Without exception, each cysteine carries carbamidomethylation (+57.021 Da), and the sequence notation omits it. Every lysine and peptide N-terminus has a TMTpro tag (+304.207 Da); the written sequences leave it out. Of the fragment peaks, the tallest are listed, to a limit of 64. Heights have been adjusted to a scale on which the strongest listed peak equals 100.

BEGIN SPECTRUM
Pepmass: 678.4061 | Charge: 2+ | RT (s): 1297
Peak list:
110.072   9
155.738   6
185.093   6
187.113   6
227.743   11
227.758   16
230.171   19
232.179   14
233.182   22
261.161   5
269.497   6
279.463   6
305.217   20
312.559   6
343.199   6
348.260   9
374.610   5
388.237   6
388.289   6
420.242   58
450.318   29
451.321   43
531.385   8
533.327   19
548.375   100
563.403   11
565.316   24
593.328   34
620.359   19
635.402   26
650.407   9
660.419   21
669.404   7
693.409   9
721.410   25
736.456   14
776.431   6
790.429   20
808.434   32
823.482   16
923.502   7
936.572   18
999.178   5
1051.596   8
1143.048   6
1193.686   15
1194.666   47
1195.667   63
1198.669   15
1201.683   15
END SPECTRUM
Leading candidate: DLSTSPK 0.85
Mods: only the fixed ones | Molecular formula: C47[13C]14H104N10[15N]4O19 | Explained intensity: 47% | Bonds covered: 6 of 6 | Order taken from the database: none
Peak assignments: 548.375: y2, 420.242: b1, 451.321: y1, 808.434: b5, 635.402: y3, 721.410: b4, 305.217: intact tag, 790.429: b5-18, 620.359: b3, 533.327: b2, 936.572: y6, 823.482: y5, 736.456: y4, 693.409: a4, 669.404: prec-18^2, 185.093: SP internal

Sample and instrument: organism=Homo sapiens. Experimental condition: material: cells. Digestion was done with trypsin. The method of fragmentation was HCD.